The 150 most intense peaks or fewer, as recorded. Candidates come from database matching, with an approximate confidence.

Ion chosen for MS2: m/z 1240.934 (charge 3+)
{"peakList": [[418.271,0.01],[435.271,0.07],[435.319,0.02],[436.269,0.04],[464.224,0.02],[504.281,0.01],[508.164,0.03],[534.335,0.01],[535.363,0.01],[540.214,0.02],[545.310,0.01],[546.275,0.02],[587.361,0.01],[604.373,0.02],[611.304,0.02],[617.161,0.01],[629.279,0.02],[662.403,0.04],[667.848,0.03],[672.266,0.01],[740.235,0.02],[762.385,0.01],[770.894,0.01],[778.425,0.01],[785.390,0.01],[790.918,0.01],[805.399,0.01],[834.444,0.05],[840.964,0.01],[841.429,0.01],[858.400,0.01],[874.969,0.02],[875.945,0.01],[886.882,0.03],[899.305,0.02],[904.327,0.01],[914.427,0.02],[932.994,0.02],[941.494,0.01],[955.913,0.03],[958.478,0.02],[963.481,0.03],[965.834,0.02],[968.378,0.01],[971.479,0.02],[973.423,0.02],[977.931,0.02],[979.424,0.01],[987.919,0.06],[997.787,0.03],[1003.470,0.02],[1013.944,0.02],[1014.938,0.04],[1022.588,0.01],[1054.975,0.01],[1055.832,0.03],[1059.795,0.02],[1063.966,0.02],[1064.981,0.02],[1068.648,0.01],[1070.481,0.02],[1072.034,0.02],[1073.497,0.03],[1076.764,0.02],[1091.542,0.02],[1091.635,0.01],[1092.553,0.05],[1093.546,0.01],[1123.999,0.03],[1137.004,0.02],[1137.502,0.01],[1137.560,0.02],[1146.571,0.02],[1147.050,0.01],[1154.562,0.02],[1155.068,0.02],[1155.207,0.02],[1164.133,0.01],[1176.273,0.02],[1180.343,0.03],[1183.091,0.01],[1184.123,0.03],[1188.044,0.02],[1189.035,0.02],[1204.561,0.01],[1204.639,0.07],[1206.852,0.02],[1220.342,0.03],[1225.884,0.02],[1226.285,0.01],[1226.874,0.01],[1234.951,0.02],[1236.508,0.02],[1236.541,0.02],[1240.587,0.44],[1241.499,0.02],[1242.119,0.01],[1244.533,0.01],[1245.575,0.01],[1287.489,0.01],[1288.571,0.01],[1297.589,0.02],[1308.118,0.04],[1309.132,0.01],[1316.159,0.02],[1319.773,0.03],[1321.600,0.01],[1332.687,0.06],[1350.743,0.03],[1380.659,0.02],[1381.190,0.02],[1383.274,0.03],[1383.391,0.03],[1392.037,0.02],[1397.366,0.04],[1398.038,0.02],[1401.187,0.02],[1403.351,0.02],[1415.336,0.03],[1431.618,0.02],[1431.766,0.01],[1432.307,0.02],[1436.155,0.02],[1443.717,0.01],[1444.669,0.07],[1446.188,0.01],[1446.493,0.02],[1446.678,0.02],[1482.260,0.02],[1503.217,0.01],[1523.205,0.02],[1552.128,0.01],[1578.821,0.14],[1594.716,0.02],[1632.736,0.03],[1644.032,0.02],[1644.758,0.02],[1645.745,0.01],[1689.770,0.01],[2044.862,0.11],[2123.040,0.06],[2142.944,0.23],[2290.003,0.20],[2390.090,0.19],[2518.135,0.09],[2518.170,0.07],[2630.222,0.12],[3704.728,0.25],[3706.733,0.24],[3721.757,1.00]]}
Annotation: 435.27 y3 +FIR, 534.34 y4 +V, 662.40 y5 +Q, 834.44 y7 +GD, 963.48 y8 +E, 1091.54 y9 +Q, 546.28 y9++, 1204.64 y10 +L, 1332.69 y11 +Q, 1431.77 y12 +V, 1578.82 y13 +F, 874.97 y15++ +AV, 914.43 b8, 2142.94 b21, 2290.00 b22 +F, 2630.22 b25 +VQL, 977.93 b19-H2O++, 1013.94 b20-NH3++, 1137.00 b22-NH3++, 1234.95 parent-H2O+++, 1137.50 b22-NH3++ M+1
Candidates:
1. VVTAYDHQTLNDGADNGSNAVFVQLQEGDQVFIR (prob. 90%)
Calculated mass: 3719.7816 Da; Explained intensity: 20%; Bond coverage: 12 of 33; Order not fixed by the main ion series: V1-Q8, T9-N19, A20-V21, G28-D29, F32-R34

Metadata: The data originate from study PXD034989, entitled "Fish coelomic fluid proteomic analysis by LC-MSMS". The peptides come from proteins digested with trypsin. The peptides were measured on timsTOF Pro.